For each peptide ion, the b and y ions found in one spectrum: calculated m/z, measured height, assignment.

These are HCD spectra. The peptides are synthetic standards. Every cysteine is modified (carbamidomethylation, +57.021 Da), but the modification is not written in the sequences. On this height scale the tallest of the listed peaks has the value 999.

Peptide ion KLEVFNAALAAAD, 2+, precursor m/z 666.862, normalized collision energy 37
134.045 326 y_1
205.082 645 y_2
242.186 28 b_2
276.119 81 y_3
347.156 31 y_4
366.208 138 b_6 2+
371.229 67 b_3
401.727 463 b_7 2+
437.245 291 b_8 2+
460.240 7 y_5
470.297 98 b_4
493.787 54 b_9 2+
529.306 12 b_10 2+
600.343 6 b_12 2+
617.366 75 b_5
731.409 174 b_6
802.446 437 b_7
873.483 999 b_8
986.567 300 b_9
1057.604 99 b_10
1128.641 21 b_11

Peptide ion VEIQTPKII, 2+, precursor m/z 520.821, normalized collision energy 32
132.102 128 y_1
229.118 999 b_2
235.670 6 y_4 2+
245.186 84 y_2
342.202 65 b_3
373.281 95 y_3
406.766 20 y_7 2+
470.261 23 b_4
470.334 539 y_4
571.309 28 b_5
571.381 289 y_5
699.440 160 y_6
796.456 19 b_7
812.524 321 y_7
909.540 50 b_8
941.567 156 y_8

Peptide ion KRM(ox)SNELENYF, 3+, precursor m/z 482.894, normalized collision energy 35
166.086 999 y_1
285.203 10 b_2
317.160 15 b_5 2+
329.150 61 y_2
381.682 159 b_6 2+
438.224 237 b_7 2+
502.745 186 b_8 2+
559.767 258 b_9 2+
633.314 23 b_5
641.298 25 b_10 2+
762.356 39 b_6
814.362 6 y_6
875.440 20 b_7
1004.483 17 b_8
1118.526 15 b_9